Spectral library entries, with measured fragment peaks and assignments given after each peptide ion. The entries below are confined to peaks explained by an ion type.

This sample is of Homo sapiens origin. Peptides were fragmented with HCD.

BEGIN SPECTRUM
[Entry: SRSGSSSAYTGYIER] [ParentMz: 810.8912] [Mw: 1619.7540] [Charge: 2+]
m/z        intensidad asignación
--------------------------------
1377.629   0.35       y13
1146.537   0.18       y10
1059.512   0.39       y9
972.481    0.52       y8
901.442    1.00       y7
738.379    0.76       y6
680.811    0.09       y13-NH3²⁺
680.309    0.06       y13-H2O²⁺
637.332    0.46       y5
580.308    0.08       y4
417.247    0.11       y3
304.161    0.07       y2
232.093    0.17       internal SGS
214.083    0.13       internal SGS-H2O
175.119    0.14       y1
145.061    0.18       internal SG
136.076    0.09       Y immonium
END SPECTRUM
Probability: 90%

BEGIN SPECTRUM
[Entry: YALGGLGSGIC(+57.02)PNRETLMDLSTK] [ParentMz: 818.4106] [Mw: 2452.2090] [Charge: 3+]
m/z        intensidad asignación
--------------------------------
1110.061   0.37       y21²⁺
1053.522   1.00       y20²⁺
1025.011   0.34       y19²⁺
997.000    0.24       y18²⁺+i
996.493    0.14       y18²⁺
939.956    0.96       y17²⁺
911.445    0.33       y16²⁺
867.931    0.24       y15²⁺
859.430    0.19       y15-H2O²⁺+i
858.929    0.15       y15-H2O²⁺
702.865    0.13       y12²⁺
563.302    0.11       y5
448.276    0.28       y4
348.193    0.11       b3
335.193    0.17       y3
299.172    0.12       internal ALGG
248.161    0.15       y2
235.108    0.95       b2
228.134    0.20       internal LGG
207.113    0.65       a2
147.113    0.24       y1
136.076    0.81       Y immonium
130.087    0.14       y1-NH3
129.102    0.18       y1-H2O
END SPECTRUM
Probability: 99%

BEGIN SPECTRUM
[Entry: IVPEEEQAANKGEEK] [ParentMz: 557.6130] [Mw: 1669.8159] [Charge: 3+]
m/z        intensidad asignación
--------------------------------
1232.581   0.11       y11
1103.531   0.11       y10
974.495    0.09       y9
957.456    0.10       y9-NH3
846.431    0.24       y8
775.395    0.20       y7
729.839    0.89       y13²⁺
721.331    0.13       y13-NH3²⁺
704.359    0.15       y6
684.287    0.09       internal PEEEQA
681.312    0.22       y12²⁺
672.310    0.09       y12-H2O²⁺
616.793    0.17       y11²⁺
613.245    0.13       internal PEEEQ
607.785    0.08       y11-H2O²⁺
590.317    0.10       y5
552.268    0.05       y10²⁺
486.896    0.67       y13³⁺
485.188    0.16       internal PEEE
462.220    0.21       y4
388.135    0.05       internal EEE
356.145    0.19       internal PEE
276.156    0.16       y2
259.093    0.10       internal EE
258.145    0.14       y2-H2O
241.082    0.12       internal EE-H2O
231.096    0.07       internal EE-CO
227.103    0.33       internal PE
213.160    0.25       b2
199.108    0.30       internal PE-CO
185.165    1.00       a2
147.113    0.14       y1
130.087    0.11       y1-NH3
129.103    0.20       y1-H2O
102.055    0.11       E immonium
END SPECTRUM
Probability: 99%

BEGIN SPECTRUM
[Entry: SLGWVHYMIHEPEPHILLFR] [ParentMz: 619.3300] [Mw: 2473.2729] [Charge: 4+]
m/z        intensidad asignación
--------------------------------
1121.643   0.33       y9
1087.542   0.06       b9
966.492    0.08       y15²⁺
898.469    0.16       y14²⁺+i
897.968    0.09       y14²⁺
895.549    0.19       y7
790.372    0.08       b13²⁺
759.060    0.39       y18³⁺+i
758.725    0.21       y18³⁺
677.690    0.09       y16³⁺
661.438    0.29       y5
645.004    0.21       y15³⁺+i
644.672    0.15       y15³⁺
616.841    0.15       y10-H2O²⁺
561.328    0.22       y9²⁺
548.355    0.31       y4
545.256    0.06       internal HYMI
448.279    0.56       y7²⁺
435.273    0.14       y3
399.754    0.12       y6²⁺
267.109    0.10       internal HE
244.110    0.12       internal GW
237.134    0.08       internal VH
235.119    0.20       internal PH
227.103    0.10       internal EP
201.123    0.20       b2
175.119    0.10       y1
173.128    1.00       a2
159.091    0.18       W immonium
136.076    0.07       Y immonium
110.072    0.40       H immonium
END SPECTRUM
Probability: 90%